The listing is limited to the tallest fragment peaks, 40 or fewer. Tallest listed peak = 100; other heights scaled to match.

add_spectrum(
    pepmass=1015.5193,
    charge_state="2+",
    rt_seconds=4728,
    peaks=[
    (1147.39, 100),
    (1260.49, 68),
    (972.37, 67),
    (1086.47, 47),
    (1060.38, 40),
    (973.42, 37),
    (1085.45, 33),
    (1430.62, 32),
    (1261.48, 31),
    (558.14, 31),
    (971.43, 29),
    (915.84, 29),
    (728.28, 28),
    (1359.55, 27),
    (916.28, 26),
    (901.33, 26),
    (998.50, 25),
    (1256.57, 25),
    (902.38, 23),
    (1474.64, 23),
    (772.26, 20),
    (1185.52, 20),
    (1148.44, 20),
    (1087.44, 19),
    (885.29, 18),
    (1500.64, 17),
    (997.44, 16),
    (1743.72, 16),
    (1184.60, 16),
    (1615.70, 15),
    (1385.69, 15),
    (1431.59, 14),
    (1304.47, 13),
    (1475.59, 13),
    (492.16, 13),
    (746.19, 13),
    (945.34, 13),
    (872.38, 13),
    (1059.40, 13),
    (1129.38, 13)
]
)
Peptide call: TVSKDDEAVLANLEQELR (confidence 0.90)
PTMs: none; Formula: C85H144N24O33; Monoisotopic mass: 2029.0328 Da; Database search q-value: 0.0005; Observed mass: 2029.024 Da
Ions assigned:
* 872.38 = y15++ or b16++
* 901.33 = y7
* 915.84 = y16++
* 945.34 = b9
* 972.37 = y8
* 973.42 = y8 13C
* 1085.45 = y9
* 1129.38 = b11
* 1184.60 = y10

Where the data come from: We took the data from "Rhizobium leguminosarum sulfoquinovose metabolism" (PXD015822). Sample: Rhizobium cf. leguminosarum. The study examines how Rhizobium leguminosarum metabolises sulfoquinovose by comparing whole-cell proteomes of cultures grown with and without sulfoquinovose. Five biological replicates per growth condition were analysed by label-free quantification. Digestion enzyme: trypsin. Precursors were fragmented using CID; instrument: LTQ Orbitrap Elite. The fragment scans are low resolution (about ±0.5 m/z).